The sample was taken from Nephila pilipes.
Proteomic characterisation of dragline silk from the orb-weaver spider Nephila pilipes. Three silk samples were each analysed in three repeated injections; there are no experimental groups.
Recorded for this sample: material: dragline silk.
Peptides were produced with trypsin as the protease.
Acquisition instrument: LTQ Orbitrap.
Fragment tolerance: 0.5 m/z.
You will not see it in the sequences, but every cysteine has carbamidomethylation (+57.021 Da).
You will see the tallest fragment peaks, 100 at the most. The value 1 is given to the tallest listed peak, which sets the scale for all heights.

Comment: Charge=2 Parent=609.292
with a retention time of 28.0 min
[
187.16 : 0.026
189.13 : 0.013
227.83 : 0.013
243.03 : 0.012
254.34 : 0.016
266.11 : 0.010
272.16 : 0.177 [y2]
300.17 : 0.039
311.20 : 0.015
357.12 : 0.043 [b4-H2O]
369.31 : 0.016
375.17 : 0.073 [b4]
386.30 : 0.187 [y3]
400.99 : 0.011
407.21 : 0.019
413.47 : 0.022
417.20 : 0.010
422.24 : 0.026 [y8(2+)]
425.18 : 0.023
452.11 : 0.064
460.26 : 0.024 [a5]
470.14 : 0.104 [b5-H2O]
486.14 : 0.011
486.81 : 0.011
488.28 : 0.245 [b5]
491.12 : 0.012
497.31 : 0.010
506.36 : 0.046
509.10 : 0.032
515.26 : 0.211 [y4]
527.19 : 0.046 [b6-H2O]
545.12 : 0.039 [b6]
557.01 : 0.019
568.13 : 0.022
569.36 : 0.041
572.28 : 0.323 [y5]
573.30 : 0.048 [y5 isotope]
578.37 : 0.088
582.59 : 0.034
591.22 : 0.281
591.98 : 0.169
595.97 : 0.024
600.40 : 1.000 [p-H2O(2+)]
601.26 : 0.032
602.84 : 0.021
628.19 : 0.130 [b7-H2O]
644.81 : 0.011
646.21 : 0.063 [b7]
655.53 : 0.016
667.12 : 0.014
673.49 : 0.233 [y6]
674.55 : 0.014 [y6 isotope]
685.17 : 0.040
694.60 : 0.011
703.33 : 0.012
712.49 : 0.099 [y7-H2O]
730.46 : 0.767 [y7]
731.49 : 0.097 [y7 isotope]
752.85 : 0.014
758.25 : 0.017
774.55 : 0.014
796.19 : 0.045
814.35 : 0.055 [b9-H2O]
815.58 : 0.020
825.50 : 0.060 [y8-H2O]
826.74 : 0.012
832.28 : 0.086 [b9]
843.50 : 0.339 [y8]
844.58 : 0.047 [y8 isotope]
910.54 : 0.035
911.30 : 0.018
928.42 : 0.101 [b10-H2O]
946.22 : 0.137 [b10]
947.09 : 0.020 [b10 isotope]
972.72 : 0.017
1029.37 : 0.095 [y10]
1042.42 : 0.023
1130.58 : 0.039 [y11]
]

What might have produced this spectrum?
STGELGTGENPR (99%)

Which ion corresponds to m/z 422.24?
What appears at m/z 422.24 is y8(2+), namely the last 8 residues (LGTGENPR), charge 2+.